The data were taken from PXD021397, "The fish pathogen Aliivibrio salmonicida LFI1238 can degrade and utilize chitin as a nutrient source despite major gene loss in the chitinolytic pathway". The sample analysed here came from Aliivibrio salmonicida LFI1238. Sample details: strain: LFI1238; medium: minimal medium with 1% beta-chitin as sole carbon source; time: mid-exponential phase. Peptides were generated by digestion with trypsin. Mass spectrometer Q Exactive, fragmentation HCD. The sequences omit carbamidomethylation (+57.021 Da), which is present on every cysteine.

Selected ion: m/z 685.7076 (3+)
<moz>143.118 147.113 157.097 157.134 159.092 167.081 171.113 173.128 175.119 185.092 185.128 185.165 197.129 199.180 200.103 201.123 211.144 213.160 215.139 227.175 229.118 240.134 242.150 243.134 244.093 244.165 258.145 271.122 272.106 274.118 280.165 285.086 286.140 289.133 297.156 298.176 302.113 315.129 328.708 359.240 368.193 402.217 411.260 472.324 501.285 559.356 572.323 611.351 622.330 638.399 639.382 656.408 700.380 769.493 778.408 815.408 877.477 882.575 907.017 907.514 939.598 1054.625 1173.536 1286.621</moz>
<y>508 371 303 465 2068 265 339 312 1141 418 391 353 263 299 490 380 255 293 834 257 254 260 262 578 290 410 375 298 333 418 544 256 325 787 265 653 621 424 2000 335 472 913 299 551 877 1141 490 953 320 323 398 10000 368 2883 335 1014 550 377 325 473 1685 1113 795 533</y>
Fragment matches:
143.118,internal VA-CO
157.097,internal PS-CO
157.134,internal LA-CO
159.092,imm. W
167.081,internal PS-H2O
171.113,internal VA
173.128,internal SL-CO
175.119,y1
185.092,internal PS
185.128,internal LA
185.165,internal IV-CO
199.180,internal II-CO
200.103,internal AQ
201.123,internal SL
211.144,internal IP
213.160,internal IV
227.175,internal II
244.093,internal QD
271.122,b2-H2O
272.106,b2-NH3
274.118,internal DW-CO
280.165,internal IPS-H2O
286.140,internal DGI
289.133,b2
298.176,internal IPS
302.113,internal DW
315.129,internal AQD
328.708,y6 2+
359.240,y3
402.217,b3
411.260,internal IIPS
472.324,y4
501.285,b4
559.356,y5
572.323,b5
638.399,y6-H2O
639.382,y6-NH3
656.408,y6
700.380,b6
769.493,y7
815.408,b7
882.575,y8
939.598,y9
1054.625,y10
1173.536,b10
1286.621,b11
First choice: CKIVAQDWDGIIPSLLAR (prob. 0.99)
Chemical formula: C92H151N25O26S | Calculated monoisotopic mass: 2054.0983 Da | Share of listed intensity explained: 84% | Bonds covered: 15 of 17 | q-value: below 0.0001 | Source protein: Arginine/ornithine periplasmic binding protein-dependent transporter (aotJ, B6EH61) | Location: 66-83 | Protein's organism: Aliivibrio salmonicida | Neutral mass: 2054.101 Da